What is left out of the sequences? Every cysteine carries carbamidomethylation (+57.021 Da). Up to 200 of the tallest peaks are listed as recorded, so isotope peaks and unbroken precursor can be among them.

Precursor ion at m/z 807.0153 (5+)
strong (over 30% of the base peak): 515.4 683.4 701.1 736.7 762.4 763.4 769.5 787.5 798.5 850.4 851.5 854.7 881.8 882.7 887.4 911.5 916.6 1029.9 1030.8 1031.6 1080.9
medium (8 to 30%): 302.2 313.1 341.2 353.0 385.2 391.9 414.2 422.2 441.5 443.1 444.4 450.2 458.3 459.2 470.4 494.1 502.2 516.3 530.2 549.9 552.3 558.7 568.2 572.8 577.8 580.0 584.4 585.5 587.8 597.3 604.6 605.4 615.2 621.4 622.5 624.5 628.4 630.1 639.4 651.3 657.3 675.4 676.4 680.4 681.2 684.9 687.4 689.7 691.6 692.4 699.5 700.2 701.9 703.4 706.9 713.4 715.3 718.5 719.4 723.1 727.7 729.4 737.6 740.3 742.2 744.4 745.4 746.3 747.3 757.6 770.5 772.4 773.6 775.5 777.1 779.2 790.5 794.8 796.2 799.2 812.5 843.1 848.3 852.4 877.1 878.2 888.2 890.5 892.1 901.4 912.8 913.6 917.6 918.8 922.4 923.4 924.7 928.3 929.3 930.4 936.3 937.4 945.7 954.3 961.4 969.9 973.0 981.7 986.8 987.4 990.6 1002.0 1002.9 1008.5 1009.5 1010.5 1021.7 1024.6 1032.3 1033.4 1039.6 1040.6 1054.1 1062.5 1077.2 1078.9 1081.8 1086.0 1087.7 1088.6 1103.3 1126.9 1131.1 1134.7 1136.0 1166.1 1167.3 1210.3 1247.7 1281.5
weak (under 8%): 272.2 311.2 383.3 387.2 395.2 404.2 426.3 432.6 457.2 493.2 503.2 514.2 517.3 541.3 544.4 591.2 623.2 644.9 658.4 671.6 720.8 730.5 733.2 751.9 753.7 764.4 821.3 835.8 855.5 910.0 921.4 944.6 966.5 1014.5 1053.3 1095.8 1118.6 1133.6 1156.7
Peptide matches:
1. IRQDNAAFLSQNITEAVTPTVPEGYVHVYHQYTIR	99%
Modified residues: none; Monoisotopic mass: 4030.0337 Da; Explained intensity: 18%; Backbone bonds with an ion: 10 of 34; Observed mass: 4030.040 Da; Order taken from the database: I1-A7, S10-I13, T14-E15, P19-V21, P22-Q31, Y32-R35
Peak identities: b9(2+) at 515.4, y4 at 552.3, b13(2+) at 736.7, b7 at 769.5, b7 M+1 at 770.5, b15(2+) at 851.5, y14(2+) at 881.8, b16(2+) at 887.4, b8 at 916.6, b8 M+1 at 917.6, b18(2+) at 987.4, y17(2+) or b9 at 1029.9, y18(2+) at 1080.9, b21(2+) or y30(3+) at 1136.0

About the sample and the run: Source organism: Cutibacterium granulosum DSM 20700. Protein cleavage by trypsin. The fragmentation method was CID, and the measurements were made on Orbitrap Fusion Lumos. Low-resolution MS/MS; allow 0.5 m/z on fragment masses.